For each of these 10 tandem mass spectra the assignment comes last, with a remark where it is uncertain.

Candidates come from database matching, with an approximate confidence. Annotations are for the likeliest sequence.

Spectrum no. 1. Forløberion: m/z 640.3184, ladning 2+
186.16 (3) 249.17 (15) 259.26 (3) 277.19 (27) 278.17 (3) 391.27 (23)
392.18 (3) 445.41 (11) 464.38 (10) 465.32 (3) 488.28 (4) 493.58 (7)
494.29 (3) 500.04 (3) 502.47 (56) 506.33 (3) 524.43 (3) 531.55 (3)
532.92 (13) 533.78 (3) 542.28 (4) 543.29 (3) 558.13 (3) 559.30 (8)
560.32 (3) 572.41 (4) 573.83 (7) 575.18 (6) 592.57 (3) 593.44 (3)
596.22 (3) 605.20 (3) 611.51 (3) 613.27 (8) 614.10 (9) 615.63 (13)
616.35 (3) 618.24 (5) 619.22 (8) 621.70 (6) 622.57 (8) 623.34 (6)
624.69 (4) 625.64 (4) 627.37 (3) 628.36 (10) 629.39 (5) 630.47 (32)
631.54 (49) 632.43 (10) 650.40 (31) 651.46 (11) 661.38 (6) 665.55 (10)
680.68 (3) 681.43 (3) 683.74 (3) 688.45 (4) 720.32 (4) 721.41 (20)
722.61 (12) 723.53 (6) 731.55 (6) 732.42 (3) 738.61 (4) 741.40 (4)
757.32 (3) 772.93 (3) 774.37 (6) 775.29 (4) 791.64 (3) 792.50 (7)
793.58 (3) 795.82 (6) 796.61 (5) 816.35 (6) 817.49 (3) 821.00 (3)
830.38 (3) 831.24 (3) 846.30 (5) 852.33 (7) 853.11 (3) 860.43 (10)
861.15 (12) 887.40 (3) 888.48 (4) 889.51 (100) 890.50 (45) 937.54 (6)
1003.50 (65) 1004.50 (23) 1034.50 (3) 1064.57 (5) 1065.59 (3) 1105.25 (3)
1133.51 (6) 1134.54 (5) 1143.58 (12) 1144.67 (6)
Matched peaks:
* 249.17 = a2
* 259.26 = b2-18
* 277.19 = b2
* 391.27 = b3
* 392.18 = b3 iso1
* 445.41 = y9^2+
* 464.38 = y4
* 465.32 = y4 iso1
* 488.28 = b4
* 502.47 = y10^2+
* 542.28 = b5-17
* 559.30 = b5
* 560.32 = b5 iso1
* 593.44 = y5
* 613.27 = b6-17
* 630.47 = b6
* 631.54 = precursor-18^2+
* 650.40 = y6
* 651.46 = y6 iso1
* 721.41 = y7
* 792.50 = y8
* 793.58 = y8 iso1
* 816.35 = b8
* 817.49 = b8 iso1
* 887.40 = b9
* 889.51 = y9
* 890.50 = y9 iso1
* 1003.50 = y10
* 1004.50 = y10 iso1
* 1034.50 = b10
* 1133.51 = b11
* 1134.54 = b11 iso1
Interpretation: FENPAAGEAFVK [confident]

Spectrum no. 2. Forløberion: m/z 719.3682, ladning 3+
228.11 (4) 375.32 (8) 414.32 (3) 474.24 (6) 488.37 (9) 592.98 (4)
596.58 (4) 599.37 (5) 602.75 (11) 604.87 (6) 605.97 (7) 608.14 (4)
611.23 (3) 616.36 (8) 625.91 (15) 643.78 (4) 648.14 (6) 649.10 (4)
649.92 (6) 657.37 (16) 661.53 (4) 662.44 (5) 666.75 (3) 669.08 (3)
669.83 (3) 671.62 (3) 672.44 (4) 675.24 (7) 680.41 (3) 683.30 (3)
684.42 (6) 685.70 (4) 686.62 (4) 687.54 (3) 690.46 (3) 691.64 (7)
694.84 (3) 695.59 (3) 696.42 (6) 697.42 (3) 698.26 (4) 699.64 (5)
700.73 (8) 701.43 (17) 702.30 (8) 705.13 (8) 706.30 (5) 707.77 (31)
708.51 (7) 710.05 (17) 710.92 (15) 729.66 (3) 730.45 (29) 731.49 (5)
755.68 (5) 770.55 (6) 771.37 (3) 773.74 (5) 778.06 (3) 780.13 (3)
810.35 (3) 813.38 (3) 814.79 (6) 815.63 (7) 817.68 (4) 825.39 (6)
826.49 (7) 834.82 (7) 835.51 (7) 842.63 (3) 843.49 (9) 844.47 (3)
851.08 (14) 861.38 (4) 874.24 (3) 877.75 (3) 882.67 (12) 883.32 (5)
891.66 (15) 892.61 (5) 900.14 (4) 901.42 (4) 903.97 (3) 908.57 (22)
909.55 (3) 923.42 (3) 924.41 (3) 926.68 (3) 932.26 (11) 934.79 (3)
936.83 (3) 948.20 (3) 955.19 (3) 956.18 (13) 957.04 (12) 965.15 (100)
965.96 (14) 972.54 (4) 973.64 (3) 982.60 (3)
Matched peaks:
* 228.11 = b2
* 375.32 = y3
* 488.37 = y4
* 616.36 = y5
* 657.37 = b11^2+
* 730.45 = y6
* 731.49 = y6 iso1
* 813.38 = b7
* 843.49 = y7
* 844.47 = y7 iso1
* 851.08 = y14^2+
* 882.67 = b15-18^2+
* 891.66 = b15^2+
* 908.57 = y15^2+
* 956.18 = y16-18^2+
* 965.15 = y16^2+
* 972.54 = y8
* 973.64 = y8 iso1
Interpretation: VQLDNQDKQDEINQLSLR [confident]

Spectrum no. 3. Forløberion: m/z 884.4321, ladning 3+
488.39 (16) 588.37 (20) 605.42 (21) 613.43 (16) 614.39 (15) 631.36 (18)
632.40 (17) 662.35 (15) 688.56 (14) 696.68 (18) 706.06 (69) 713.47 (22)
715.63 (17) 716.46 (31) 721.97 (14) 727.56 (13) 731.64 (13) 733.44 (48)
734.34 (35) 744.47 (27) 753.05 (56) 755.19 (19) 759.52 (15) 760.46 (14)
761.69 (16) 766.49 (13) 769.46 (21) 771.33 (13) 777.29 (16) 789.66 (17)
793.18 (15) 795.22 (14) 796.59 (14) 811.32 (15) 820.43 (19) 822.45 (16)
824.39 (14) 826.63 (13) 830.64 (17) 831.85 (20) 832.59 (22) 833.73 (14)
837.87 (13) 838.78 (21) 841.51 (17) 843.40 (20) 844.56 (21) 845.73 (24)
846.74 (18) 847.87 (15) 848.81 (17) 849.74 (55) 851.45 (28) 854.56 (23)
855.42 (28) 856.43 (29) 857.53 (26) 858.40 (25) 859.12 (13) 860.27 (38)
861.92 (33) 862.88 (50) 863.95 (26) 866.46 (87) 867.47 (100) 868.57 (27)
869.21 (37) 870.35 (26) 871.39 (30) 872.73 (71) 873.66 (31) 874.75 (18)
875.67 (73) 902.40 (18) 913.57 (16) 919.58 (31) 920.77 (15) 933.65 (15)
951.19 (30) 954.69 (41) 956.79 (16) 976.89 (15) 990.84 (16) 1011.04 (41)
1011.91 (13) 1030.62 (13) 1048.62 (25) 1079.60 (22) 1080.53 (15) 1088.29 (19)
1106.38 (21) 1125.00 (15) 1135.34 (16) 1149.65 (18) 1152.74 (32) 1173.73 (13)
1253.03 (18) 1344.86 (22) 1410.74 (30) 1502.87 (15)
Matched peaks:
* 605.42 = y5
* 631.36 = b6
* 733.44 = y6
* 744.47 = b7
* 769.46 = y13^2+
* 832.59 = y7
* 854.56 = b8-18
* 872.73 = b8
* 873.66 = b8 iso1
* 919.58 = y8
* 920.77 = y8 iso1
* 951.19 = b17-18^2+
* 954.69 = y16^2+
* 1011.04 = y17^2+
* 1030.62 = y9-18
* 1048.62 = y9
* 1088.29 = b19^2+
* 1149.65 = y10
* 1152.74 = b20^2+
* 1502.87 = b13
Interpretation: SSLDDLLQNQQFLTESVQQENSK [confident]

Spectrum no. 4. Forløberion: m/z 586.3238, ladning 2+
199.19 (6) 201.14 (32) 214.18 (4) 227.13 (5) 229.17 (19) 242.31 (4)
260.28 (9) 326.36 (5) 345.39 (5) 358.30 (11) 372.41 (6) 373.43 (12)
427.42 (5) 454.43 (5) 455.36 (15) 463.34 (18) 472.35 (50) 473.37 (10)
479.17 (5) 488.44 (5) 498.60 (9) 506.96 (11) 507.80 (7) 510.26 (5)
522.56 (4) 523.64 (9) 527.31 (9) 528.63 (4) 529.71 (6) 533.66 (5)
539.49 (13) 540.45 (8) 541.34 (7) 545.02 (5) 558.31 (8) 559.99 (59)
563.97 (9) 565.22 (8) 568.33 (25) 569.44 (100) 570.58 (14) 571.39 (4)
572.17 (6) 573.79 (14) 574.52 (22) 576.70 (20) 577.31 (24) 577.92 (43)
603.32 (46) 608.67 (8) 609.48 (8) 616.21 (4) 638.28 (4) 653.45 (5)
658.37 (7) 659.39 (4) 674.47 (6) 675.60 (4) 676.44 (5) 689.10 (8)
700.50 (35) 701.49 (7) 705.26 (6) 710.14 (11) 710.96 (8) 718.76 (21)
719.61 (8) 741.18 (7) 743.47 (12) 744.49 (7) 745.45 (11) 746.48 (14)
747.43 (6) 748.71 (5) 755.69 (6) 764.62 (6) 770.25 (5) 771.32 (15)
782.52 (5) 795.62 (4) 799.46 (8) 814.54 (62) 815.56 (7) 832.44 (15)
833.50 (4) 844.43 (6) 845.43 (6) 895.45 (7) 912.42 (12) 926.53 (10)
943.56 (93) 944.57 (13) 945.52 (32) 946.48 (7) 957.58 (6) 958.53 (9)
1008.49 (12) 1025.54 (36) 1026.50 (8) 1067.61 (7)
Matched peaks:
* 201.14 = a2
* 229.17 = b2
* 242.31 = y2-18
* 260.28 = y2
* 358.30 = b3
* 373.43 = y3
* 454.43 = y4-18
* 455.36 = y4-17 or b4-17
* 472.35 = y4 or b4
* 569.44 = y5
* 570.58 = y5 iso1
* 577.31 = precursor-18^2+
* 603.32 = b5
* 700.50 = y6
* 701.49 = y6 iso1
* 799.46 = b7
* 814.54 = y7
* 815.56 = y7 iso1
* 895.45 = b8-17
* 912.42 = b8
* 926.53 = y8-17
* 943.56 = y8
* 944.57 = y8 iso1
* 1008.49 = b9-17
* 1025.54 = b9
* 1026.50 = b9 iso1
Interpretation: DIENMPVLIK [confident]

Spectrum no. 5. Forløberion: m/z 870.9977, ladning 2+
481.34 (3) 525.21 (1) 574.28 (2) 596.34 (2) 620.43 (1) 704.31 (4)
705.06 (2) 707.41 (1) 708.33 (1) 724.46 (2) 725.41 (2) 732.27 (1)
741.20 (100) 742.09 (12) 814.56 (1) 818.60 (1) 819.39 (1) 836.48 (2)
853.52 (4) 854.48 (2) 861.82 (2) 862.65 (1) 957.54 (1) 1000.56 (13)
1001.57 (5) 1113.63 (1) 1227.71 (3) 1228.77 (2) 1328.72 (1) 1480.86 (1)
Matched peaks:
* 724.46 = b7-17
* 741.20 = y15^2+
* 1000.56 = y10
* 1001.57 = y10 iso1
* 1227.71 = y12
* 1228.77 = y12 iso1
Interpretation: LFPGVNIPIAVVGTSEK [fairly confident]
Protein match: Peptidase M20 dimerisation domain-containing protein (A0A8W8M411)

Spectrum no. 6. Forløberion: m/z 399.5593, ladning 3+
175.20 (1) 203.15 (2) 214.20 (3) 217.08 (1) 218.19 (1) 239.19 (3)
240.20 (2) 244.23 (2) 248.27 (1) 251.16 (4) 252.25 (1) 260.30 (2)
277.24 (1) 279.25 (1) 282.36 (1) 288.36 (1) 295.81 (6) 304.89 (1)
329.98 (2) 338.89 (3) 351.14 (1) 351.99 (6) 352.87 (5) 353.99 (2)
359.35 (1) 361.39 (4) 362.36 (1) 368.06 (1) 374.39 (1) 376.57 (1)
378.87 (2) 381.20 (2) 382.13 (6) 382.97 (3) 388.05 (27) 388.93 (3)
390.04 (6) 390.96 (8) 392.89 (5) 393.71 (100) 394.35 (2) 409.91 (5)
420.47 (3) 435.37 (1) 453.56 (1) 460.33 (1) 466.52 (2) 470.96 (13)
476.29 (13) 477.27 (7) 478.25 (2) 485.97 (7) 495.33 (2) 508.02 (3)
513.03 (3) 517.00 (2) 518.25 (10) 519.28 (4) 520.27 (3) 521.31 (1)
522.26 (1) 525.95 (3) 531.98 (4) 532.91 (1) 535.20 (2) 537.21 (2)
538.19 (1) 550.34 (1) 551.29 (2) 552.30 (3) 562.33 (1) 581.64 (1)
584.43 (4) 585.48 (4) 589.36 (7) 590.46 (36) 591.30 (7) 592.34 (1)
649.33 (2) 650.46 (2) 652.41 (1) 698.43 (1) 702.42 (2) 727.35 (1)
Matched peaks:
* 393.71 = precursor-18^3+
* 470.96 = y8^2+
* 476.29 = y4
* 589.36 = y5
* 590.46 = b5-18
* 591.30 = b5-18 iso1
Interpretation: QQTHILDLTK [confident]

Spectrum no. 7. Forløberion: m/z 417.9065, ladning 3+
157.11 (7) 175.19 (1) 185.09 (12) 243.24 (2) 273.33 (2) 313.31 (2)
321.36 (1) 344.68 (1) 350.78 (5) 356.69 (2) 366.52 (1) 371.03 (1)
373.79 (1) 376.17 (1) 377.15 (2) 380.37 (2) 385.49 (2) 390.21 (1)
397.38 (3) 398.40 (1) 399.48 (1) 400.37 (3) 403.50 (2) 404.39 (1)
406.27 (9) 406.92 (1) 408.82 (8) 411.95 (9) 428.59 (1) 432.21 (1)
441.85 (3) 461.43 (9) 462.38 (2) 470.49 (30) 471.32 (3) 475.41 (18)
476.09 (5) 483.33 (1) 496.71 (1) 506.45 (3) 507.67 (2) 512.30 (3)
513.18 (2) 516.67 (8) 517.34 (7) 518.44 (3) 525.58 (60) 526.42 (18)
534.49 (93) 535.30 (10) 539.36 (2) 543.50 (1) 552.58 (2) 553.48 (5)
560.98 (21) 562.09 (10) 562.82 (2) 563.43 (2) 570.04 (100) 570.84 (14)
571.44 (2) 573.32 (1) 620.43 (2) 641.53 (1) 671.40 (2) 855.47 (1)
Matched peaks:
* 185.09 = b2
* 313.31 = b3
* 356.69 = y9^3+
* 397.38 = y3
* 398.40 = y3 iso1
* 411.95 = precursor-18^3+
* 441.85 = y7^2+
* 461.43 = y8-18^2+
* 470.49 = y8^2+
* 512.30 = y4
* 525.58 = y9-18^2+
* 534.49 = y9^2+
* 553.48 = b10^2+
* 560.98 = y10-18^2+
* 570.04 = y10^2+
Interpretation: IAQGLKEDLHK [confident]

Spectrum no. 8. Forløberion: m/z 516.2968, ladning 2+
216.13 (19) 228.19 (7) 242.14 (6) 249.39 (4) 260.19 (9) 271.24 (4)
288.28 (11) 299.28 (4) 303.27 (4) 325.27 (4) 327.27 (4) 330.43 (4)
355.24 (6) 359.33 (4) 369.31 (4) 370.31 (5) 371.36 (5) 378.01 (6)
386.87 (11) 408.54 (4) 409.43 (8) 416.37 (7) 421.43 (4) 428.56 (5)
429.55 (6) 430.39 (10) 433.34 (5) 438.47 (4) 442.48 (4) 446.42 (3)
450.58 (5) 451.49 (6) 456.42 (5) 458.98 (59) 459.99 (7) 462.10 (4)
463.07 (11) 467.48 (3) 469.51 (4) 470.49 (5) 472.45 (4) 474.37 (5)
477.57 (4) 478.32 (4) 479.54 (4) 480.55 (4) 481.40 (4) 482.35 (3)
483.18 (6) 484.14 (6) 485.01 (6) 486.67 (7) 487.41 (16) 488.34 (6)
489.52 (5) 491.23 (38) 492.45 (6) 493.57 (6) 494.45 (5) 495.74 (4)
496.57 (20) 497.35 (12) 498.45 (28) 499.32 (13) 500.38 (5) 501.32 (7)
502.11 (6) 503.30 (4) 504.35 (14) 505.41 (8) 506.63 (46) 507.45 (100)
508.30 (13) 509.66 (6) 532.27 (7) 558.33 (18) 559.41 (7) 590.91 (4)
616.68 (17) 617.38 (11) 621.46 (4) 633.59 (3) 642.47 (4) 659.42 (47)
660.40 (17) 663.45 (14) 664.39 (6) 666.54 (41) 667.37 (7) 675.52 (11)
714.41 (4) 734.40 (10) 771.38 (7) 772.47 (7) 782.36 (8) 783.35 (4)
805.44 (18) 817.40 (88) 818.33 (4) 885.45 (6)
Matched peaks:
* 242.14 = b3-18
* 260.19 = b3
* 303.27 = y2
* 355.24 = b4-18
* 386.87 = y7^2+
* 416.37 = y3
* 430.39 = y8^2+
* 458.98 = y9^2+
* 474.37 = b5
* 487.41 = y4
* 488.34 = y4 iso1
* 507.45 = precursor-18^2+
* 558.33 = y5
* 559.41 = y5 iso1
* 659.42 = y6
* 660.40 = y6 iso1
* 772.47 = y7
* 885.45 = b9
Interpretation: DGSITAAIRK [confident]

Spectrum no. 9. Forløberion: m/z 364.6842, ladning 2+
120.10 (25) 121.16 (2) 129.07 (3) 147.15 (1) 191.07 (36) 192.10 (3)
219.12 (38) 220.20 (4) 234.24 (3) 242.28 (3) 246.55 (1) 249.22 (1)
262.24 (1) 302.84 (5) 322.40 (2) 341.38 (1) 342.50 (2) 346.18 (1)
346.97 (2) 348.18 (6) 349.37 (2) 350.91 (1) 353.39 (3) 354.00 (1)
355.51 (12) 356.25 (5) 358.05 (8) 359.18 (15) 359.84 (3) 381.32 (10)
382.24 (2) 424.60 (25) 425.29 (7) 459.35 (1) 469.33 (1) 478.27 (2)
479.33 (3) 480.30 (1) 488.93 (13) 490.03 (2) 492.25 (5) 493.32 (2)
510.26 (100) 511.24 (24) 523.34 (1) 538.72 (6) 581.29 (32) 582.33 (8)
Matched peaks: nothing assigned
Interpretation: no reliable match

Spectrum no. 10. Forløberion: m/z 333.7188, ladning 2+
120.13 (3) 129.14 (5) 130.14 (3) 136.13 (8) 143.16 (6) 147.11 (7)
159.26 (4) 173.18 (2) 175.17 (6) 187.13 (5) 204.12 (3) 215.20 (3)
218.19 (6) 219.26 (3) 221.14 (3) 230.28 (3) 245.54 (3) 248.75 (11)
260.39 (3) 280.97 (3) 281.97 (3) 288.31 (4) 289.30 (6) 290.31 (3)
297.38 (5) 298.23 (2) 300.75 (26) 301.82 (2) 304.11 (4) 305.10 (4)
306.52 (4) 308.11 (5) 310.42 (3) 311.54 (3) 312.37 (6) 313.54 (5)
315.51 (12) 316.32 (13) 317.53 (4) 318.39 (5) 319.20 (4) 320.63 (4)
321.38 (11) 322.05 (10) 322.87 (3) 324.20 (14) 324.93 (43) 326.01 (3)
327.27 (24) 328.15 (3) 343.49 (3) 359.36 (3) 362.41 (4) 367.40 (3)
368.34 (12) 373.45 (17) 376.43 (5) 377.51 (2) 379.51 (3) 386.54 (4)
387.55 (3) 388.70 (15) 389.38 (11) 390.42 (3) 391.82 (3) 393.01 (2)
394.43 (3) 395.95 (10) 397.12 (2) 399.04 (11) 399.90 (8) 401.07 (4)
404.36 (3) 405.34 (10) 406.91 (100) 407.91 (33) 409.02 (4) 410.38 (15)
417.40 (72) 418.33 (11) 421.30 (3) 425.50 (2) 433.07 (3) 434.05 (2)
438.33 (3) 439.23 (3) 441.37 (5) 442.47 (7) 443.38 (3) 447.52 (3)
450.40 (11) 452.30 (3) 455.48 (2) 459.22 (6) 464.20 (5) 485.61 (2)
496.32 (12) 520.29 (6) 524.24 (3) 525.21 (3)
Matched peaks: nothing assigned
Interpretation: no confident match

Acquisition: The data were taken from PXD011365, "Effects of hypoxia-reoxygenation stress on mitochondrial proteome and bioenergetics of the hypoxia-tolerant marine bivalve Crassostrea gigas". organism=Magallana gigas. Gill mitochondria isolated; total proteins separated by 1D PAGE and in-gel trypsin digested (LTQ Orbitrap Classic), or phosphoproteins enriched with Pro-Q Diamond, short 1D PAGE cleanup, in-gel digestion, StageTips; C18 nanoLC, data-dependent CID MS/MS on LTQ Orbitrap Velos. The sample: material: gill mitochondria; extract: phosphoprotein-enriched mitochondrial proteins. Proteins were subjected to digestion with trypsin. MS2 resolution: low (0.5 m/z tolerance).